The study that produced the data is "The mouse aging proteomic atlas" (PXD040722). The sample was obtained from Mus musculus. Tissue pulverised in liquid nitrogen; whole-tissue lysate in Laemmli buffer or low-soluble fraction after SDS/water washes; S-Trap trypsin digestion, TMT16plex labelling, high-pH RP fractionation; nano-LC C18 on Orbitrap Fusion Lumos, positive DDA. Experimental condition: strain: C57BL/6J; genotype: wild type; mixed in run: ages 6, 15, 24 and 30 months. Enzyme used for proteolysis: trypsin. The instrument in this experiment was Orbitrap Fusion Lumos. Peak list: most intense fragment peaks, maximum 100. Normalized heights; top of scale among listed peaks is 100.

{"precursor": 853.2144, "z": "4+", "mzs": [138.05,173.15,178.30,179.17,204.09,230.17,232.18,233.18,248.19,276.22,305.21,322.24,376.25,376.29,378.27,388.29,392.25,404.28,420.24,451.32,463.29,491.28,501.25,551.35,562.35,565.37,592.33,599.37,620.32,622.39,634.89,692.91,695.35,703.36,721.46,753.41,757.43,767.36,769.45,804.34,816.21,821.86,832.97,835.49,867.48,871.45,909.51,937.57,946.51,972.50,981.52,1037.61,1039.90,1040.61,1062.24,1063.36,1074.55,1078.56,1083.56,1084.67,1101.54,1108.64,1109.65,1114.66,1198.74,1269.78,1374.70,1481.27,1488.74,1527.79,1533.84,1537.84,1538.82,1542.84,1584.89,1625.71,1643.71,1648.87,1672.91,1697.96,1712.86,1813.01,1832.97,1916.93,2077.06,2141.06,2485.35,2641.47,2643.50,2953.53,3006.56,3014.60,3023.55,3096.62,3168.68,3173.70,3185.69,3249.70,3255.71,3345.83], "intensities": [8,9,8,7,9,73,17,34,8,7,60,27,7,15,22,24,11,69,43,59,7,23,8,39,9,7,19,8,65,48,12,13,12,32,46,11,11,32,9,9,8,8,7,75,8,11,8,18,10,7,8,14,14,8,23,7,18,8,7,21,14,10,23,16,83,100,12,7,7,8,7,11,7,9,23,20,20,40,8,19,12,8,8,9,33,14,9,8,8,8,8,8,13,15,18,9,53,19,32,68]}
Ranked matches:
1. [TMTpro]-DAEM[Oxidation]PATEK[TMTpro]DLAEDAPW[Dioxidation]K[TMTpro]K[TMTpro] (probable, 90%)
Modifications: a TMTpro tag on the N-terminus, oxidation on M4, a TMTpro tag on K9, dioxidation on W17, a TMTpro tag on K18 and a TMTpro tag on K19
Intensity explained: 40%
Observed mass: 3408.828 Da
Ion assignments:
| m/z | ion |
|---|---|
| 451.32 | y1 |
| 551.35 | y3²⁺ |
| 1198.74 | y4 |
| 1269.78 | y5 |
| 692.91 | y6²⁺ |
| 757.43 | y7²⁺ |
| 1584.89 | y8 |
| 1697.96 | y9 |
| 1813.01 | y10 |
| 420.24 | b1 |
| 491.28 | b2 |
| 620.32 | b3 |
| 767.36 | b4 |
| 1712.86 | b10 |
| 2141.06 | b14 |
| 1084.67 | y3-NH3 |
| 703.36 | b4-CH4SO |
| 871.45 | b6-CH4SO |
| 972.50 | b7-CH4SO |
| 1101.54 | b8-CH4SO |
| 1533.84 | b9-CH4SO |
| 1648.87 | b10-CH4SO |
| 2077.06 | b14-CH4SO |
| 392.25 | a1 |
| 463.29 | a2 |
| 592.33 | a3 |
| 946.51 | int PATEK[TMTpro]D |
| 305.21 | cleaved tag |